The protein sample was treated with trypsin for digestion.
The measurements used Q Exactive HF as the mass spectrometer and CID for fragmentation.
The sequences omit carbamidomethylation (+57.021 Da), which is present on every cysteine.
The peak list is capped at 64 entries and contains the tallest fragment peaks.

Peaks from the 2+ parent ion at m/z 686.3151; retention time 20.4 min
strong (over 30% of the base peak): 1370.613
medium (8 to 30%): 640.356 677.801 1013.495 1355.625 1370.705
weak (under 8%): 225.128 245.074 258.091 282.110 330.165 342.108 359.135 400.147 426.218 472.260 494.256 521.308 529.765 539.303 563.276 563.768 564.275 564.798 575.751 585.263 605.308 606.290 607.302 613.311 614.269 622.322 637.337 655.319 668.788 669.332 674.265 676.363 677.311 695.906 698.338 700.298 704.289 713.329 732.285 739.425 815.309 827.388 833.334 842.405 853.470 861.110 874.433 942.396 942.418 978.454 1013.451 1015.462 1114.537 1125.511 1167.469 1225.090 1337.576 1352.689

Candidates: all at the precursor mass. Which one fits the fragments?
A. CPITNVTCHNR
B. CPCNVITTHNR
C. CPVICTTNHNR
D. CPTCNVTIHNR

CPTCNVTIHNR, candidate D. Compare the matched b and y ions: 4 for A, 4 for B, 5 for C and 12 for D.

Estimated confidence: confident, 99%
Fragment ions:
m/z 258.091: b2
m/z 359.135: b3
m/z 426.218: y3
m/z 539.303: y4
m/z 606.290: y10++
m/z 640.356: y5
m/z 677.311: precursor-H2O++
m/z 677.801: precursor-NH3++
m/z 704.289: a6
m/z 732.285: b6
m/z 739.425: y6
m/z 815.309: b7-H2O
m/z 833.334: b7
m/z 853.470: y7
m/z 1013.495: y8
m/z 1114.537: y9